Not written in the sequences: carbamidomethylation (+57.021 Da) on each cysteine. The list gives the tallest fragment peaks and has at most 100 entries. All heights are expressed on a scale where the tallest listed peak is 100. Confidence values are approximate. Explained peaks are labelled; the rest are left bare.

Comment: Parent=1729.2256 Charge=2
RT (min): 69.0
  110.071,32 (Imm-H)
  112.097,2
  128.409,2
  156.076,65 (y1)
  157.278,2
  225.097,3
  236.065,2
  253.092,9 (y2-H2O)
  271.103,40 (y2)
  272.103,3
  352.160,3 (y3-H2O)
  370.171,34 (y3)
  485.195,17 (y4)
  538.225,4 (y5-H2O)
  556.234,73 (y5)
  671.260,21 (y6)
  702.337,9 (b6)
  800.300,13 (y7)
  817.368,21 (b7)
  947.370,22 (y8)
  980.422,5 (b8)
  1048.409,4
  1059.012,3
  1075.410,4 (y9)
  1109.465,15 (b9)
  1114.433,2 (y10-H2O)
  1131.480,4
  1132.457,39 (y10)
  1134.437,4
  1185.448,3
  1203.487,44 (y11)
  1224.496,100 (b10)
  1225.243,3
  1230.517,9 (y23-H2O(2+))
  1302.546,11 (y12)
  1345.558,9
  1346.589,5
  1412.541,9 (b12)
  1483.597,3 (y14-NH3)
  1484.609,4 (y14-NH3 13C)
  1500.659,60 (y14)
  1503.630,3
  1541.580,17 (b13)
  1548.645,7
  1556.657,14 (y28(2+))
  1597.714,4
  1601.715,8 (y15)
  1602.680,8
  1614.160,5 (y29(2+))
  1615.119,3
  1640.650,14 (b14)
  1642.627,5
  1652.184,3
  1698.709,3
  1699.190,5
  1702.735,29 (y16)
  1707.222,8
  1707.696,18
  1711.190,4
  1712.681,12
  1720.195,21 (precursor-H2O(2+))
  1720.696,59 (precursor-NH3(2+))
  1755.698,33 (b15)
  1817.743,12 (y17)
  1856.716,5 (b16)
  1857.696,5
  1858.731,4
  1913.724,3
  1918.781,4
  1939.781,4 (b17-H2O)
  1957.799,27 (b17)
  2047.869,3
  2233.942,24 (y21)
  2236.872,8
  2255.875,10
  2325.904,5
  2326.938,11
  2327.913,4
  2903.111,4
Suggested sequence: TEDSIRDYEDGMEVDTTPTVAGQFEDADVDH
Probability: 0.99
Modified residues: none
Chemical formula: C143H213N37O61S
Calculated monoisotopic mass: 3456.4423 Da
Bond coverage: 25 of 30
Source protein: Methylosome subunit pICln (CLNS1A, P54105)
Protein positions: 207-237
Protein's organism: Homo sapiens
Observed mass: 3456.437 Da
Stretches of unproven order: T1-E2, S4-R6, G11-M12, P18-T19

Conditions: Sample organism: Homo sapiens. Recorded for this sample: extract: whole proteome; method: triplex SILAC (light/medium/heavy), basic reversed-phase fractionation, Q Exactive; silac mix: light lenalidomide 1 uM, medium lenalidomide 10 uM, heavy DMSO; fraction: 07. Peptide fragmentation: HCD.